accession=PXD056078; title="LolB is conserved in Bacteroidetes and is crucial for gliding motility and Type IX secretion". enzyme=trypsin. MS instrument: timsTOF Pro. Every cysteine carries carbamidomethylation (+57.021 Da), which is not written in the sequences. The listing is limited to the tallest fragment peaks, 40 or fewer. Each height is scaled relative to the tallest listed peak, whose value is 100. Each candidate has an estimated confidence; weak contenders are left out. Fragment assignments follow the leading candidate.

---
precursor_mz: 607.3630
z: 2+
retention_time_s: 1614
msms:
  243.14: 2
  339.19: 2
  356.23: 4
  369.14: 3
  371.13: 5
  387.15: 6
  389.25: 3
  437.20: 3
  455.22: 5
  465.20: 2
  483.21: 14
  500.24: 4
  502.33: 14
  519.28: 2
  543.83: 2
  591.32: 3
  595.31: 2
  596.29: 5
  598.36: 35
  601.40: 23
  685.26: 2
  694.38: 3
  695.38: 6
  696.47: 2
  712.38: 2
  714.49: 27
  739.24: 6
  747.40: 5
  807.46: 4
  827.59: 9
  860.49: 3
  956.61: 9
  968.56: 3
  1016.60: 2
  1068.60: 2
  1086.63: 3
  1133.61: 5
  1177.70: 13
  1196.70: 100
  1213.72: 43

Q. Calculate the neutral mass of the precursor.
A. 1212.711 Da, which is the difference m/z − 1.00728 multiplied by 2.

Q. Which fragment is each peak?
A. {"389.25": "y3 +NKK", "502.33": "y4 +L", "601.40": "y5 +V", "714.49": "y6 +L", "827.59": "y7 +L", "956.61": "y8 +E", "387.15": "b3 +QEE", "500.24": "b4 +L", "712.38": "b6 +LV", "369.14": "b3-H2O", "483.21": "b4-NH3", "595.31": "b5-H2O", "596.29": "b5-NH3", "694.38": "b6-H2O", "807.46": "b7-H2O", "598.36": "parent-H2O++", "1213.72": "parent", "243.14": "int NK", "356.23": "int LNK"}

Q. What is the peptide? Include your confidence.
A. QEELLVLNKK
Match probability: 0.99

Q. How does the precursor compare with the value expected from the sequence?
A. The theoretical value, m/z 607.3612, yields a relative error of +3.0 ppm.

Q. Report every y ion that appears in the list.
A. y3, y4, y5, y6, y7 and y8.

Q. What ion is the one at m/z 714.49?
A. The m/z 714.49 peak is y6, meaning the last 6 residues (LVLNKK), charge 1+.

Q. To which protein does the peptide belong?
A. Outer membrane protein TolC (SAMN05444388_101684, A0A1M5H402), residues 264 to 273.